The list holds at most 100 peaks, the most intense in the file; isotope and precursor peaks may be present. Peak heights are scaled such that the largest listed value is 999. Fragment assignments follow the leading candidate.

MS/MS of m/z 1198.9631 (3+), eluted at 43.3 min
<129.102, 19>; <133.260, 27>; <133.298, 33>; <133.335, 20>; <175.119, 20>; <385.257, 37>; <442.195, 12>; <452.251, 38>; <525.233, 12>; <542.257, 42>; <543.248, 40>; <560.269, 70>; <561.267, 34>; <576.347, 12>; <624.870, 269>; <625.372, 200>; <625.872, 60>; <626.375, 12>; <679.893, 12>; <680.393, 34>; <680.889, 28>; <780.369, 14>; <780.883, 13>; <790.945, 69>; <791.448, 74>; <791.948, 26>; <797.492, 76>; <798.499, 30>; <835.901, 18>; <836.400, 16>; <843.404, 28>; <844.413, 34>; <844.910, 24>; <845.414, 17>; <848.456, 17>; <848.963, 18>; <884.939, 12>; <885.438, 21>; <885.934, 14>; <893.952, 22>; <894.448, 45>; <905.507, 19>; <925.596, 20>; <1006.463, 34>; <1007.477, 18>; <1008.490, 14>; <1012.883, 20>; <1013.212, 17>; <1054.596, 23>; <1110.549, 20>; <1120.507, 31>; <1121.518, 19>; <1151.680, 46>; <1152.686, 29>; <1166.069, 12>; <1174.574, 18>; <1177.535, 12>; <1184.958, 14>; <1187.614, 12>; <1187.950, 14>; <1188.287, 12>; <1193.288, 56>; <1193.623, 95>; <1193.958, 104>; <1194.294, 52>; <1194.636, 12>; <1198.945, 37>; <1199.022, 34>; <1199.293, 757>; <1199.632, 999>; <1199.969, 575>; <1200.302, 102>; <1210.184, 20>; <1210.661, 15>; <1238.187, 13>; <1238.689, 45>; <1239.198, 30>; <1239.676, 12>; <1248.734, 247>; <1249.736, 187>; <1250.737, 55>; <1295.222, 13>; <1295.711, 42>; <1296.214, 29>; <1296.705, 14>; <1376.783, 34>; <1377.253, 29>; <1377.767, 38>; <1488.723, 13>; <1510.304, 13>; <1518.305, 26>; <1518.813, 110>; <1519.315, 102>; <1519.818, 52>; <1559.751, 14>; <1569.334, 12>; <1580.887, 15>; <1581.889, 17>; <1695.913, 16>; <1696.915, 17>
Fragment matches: 175.119 (y1); 385.257 (y3); 442.195 (b4-17); 452.251 (internal PPEK); 542.257 (b5-18); 543.248 (b5-17); 560.269 (b5); 561.267 (b5 13C); 576.347 (y10^2); 624.870 (y11^2); 625.372 (y11^2 13C); 625.872 (y11^2 13C2); 626.375 (y11^2 13C3); 679.893 (y12-18^2); 680.393 (y12-17^2); 680.889 (y12-17^2 13C); 790.945 (y14^2); 791.448 (y14^2 13C); 791.948 (y14^2 13C2); 797.492 (y7); 798.499 (y7 13C); 835.901 (b15-17^2); 836.400 (b15-17^2 13C); 843.404 (b7); 844.413 (b15^2); 844.910 (b15^2 13C); 845.414 (b15^2 13C2); 848.456 (y15^2); 848.963 (y15^2 13C); 884.939 (b16-18^2); 885.438 (b16-17^2); 885.934 (b16-17^2 13C); 893.952 (b16^2); 894.448 (b16^2 13C); 925.596 (y8); 1006.463 (b8); 1120.507 (b9); 1121.518 (b9 13C); 1151.680 (y10); 1152.686 (y10 13C); 1177.535 (b10); 1193.288 (precursor-17^3); 1193.623 (precursor-17^3 13C); 1193.958 (precursor-17^3 13C2); 1194.294 (precursor-17^3 13C3); 1238.187 (y23^2); 1248.734 (y11); 1249.736 (y11 13C); 1250.737 (y11 13C2); 1295.222 (y24^2); 1376.783 (y12); 1488.723 (b13); 1518.305 (y27^2); 1559.751 (b14); 1580.887 (y14); 1581.889 (y14 13C); 1695.913 (y15); 1696.915 (y15 13C)
Rank 1: KSENTPWYNGPTLAQVIDGFQPPEKPTTLPLR (confidence 0.99)
Chemical formula: C164H252N42O49
Theoretical neutral mass: 3593.8518 Da
Precursor error: +4.3 ppm
Explained intensity: 44%
Cleavages seen: 18 of 31
Protein match: Elongation factor 1-alpha (tuf, Q6LXI1)
Residues: 199-230
Protein's organism: Methanococcus maripaludis
Neutral mass: 3593.867 Da
Order not shown by the fragments: K1-T5, P6-W7, P11-L13, G19-F20, P23-E24, P26-L29, P30-L31

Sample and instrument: Organisms in this study: Nitratidesulfovibrio vulgaris str. Hildenborough and Methanococcus maripaludis S2. The sample: treatment: monoculture; material: whole cells; medium: CCMA medium, anaerobic, 37 °C; time: stationary phase. Cleavage enzyme: trypsin. For these measurements the instrument was Orbitrap Exploris 480 and fragmentation was done by HCD.